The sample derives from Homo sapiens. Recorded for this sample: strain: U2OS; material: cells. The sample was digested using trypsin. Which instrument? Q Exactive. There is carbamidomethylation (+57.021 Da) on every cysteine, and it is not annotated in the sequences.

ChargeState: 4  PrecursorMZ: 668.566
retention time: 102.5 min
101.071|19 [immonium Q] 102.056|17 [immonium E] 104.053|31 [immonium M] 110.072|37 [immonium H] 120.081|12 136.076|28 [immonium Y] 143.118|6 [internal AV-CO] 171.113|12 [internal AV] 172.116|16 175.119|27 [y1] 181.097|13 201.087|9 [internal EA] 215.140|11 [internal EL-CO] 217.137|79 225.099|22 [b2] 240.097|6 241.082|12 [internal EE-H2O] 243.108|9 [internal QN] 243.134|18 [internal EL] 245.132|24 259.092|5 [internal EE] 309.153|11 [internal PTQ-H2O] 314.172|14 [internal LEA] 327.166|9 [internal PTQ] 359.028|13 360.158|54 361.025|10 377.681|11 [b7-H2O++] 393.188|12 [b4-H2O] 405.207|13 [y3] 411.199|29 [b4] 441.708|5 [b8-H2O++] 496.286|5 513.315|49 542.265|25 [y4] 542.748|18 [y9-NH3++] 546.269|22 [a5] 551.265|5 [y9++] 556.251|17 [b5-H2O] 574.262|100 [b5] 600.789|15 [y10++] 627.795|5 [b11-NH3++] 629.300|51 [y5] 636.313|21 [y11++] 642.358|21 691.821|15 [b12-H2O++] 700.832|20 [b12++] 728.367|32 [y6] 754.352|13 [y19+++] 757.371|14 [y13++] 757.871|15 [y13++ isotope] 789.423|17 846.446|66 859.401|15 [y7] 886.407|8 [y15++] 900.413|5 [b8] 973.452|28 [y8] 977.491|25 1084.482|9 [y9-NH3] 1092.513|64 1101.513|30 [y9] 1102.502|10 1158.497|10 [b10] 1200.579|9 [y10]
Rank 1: HSSVYPTQEELEAVQNMVSHTER (prob. 0.99)
Chemical formula: C112H175N33O41S | Bonds covered: 15 of 22 | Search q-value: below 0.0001 | Protein match: Interleukin enhancer-binding factor 3 (ILF3, Q12906) | Residues the ladder does not order: H1-S2, S3-V4, P6-Q8, L11-E12, T21-E22